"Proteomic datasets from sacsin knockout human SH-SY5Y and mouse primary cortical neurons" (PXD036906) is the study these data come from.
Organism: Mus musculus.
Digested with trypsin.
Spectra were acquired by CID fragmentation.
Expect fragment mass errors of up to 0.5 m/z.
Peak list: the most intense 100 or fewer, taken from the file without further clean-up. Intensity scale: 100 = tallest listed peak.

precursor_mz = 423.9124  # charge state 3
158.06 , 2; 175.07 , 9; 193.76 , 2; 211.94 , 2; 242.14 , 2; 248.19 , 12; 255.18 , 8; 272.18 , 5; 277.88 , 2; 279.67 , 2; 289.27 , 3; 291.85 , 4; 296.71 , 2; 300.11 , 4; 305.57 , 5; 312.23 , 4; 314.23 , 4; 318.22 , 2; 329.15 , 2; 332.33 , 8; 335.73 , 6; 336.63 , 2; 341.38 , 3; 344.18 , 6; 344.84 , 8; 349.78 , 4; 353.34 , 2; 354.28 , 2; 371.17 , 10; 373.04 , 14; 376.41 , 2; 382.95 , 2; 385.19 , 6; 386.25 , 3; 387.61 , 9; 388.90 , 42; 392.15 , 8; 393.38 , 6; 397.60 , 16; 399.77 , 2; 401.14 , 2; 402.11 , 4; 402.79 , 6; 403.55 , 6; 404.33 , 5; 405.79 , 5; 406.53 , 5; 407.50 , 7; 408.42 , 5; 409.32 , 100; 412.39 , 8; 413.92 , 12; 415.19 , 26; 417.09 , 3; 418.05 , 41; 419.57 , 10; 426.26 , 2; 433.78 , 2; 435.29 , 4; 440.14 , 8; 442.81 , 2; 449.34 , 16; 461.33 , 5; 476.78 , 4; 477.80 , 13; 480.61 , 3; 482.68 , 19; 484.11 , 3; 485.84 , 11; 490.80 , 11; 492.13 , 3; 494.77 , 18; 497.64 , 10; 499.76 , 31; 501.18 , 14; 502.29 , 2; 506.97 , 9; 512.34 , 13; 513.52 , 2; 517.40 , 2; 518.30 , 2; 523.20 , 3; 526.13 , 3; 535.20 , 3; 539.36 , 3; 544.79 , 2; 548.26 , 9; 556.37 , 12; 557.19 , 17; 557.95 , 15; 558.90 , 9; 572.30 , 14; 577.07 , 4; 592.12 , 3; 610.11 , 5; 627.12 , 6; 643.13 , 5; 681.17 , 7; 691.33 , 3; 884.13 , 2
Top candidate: (+229.16)-RTATTHTPR [0.75]; (+229.16)-ARGEQNIPR [0.10]
Different peptides fit this precursor.
Marked peaks for the first candidate: 175.07 y1 | 272.18 y2 | 373.04 y3 | 392.15 y7++ | 449.34 b6++ | 499.76 b7++ | 548.26 b8++ | 255.18 y2-NH3 | 490.80 b7-H2O++ | 418.05 prec-H2O+++